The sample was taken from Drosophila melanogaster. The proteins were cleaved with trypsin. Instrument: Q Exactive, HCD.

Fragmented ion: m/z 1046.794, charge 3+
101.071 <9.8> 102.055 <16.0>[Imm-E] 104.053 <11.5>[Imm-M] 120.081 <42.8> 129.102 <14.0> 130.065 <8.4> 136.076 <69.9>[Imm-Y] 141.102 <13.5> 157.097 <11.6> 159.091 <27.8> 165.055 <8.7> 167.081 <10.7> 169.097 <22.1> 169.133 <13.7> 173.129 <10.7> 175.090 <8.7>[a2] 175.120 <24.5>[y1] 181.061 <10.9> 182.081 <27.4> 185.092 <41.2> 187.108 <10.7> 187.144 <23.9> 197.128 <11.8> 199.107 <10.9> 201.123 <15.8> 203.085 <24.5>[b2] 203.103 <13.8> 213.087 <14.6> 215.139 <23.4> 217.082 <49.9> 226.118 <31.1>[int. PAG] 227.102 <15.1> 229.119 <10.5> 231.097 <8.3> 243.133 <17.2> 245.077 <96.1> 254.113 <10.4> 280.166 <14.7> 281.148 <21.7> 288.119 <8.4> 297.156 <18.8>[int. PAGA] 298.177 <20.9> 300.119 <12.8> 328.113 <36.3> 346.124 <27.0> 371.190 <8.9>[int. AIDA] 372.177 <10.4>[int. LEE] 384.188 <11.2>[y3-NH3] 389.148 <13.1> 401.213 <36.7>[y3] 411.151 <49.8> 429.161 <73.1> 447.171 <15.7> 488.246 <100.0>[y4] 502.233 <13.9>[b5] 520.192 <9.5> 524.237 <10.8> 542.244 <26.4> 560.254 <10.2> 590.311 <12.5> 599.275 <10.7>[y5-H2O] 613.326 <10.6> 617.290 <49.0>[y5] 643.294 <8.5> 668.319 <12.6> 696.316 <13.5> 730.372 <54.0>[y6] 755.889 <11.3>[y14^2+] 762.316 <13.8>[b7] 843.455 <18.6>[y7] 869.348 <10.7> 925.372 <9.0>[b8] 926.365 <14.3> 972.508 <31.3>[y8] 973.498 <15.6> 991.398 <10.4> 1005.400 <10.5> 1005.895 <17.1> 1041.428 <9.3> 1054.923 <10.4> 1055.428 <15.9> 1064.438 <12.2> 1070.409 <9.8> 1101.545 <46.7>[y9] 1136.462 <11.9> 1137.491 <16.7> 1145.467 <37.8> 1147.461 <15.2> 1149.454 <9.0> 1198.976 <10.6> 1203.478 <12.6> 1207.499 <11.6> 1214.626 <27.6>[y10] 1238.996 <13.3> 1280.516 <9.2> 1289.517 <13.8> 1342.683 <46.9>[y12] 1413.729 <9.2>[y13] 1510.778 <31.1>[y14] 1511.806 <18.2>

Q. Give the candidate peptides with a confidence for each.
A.
* MAIDAMEYDDEETNPAGALEEILESPER (0.99)

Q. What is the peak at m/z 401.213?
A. m/z 401.213 = y3; the last 3 residues (PER), charge 1+.

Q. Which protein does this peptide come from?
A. Transcription elongation factor SPT6 (Spt6, Q9W420), residues 1073 to 1100; it is shared, with other genes numbering 1.

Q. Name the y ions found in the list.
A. y1, y3, y4, y5, y6, y7, y8, y9, y10, y12, y13 and y14.

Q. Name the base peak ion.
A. m/z 488.246 corresponds to y4, i.e. the last 4 residues (SPER), charge 1+.